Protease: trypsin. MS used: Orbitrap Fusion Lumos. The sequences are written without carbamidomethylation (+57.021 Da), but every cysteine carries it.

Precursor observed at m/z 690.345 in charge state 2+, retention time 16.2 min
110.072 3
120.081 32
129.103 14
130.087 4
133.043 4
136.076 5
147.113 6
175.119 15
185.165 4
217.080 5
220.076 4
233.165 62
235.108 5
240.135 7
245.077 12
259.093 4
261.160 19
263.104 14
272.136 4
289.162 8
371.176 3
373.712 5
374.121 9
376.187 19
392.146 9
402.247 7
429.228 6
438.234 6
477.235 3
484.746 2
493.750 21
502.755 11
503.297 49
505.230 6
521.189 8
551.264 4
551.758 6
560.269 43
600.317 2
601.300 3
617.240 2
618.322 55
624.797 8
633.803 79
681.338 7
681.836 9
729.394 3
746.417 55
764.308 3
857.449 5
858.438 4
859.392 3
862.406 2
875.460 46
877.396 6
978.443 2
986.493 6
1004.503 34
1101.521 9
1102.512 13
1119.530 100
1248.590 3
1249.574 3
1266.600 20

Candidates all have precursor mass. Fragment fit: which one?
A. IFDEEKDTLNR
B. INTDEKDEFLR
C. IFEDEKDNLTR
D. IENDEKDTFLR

A - IFDEEKDTLNR. b and y ions matched: 20 for A, 3 for B, 14 for C and 3 for D.

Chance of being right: 99%
Annotated peaks: {"immonium F": 120.081, "y_1": 175.119, "internal DT": 217.080, "a_2": 233.165, "internal FD-CO": 235.108, "internal DE": 245.077, "internal EE": 259.093, "b_2": 261.160, "internal FD": 263.104, "y_2-NH3": 272.136, "y_2": 289.162, "y_6²⁺": 373.712, "internal DEE": 374.121, "b_3": 376.187, "internal FDE": 392.146, "y_3": 402.247, "y_7-H2O²⁺": 429.228, "y_7²⁺": 438.234, "a_4": 477.235, "y_8-H2O²⁺": 493.750, "y_8²⁺": 502.755, "y_4": 503.297, "b_4": 505.230, "internal FDEE": 521.189, "y_9-H2O²⁺": 551.264, "y_9-NH3²⁺": 551.758, "y_9²⁺": 560.269, "y_5-H2O": 600.317, "y_5-NH3": 601.300, "y_5": 618.322, "y_10-H2O²⁺": 624.797, "y_10²⁺": 633.803, "precursor-H2O²⁺": 681.338, "precursor-NH3²⁺": 681.836, "y_6-NH3": 729.394, "y_6": 746.417, "y_7-H2O": 857.449, "y_7-NH3": 858.438, "b_7-H2O": 859.392, "y_7": 875.460, "b_7": 877.396, "b_8": 978.443, "y_8-H2O": 986.493, "y_8": 1004.503, "y_9-H2O": 1101.521, "y_9-NH3": 1102.512, "y_9": 1119.530, "y_10-H2O": 1248.590, "y_10-NH3": 1249.574, "y_10": 1266.600}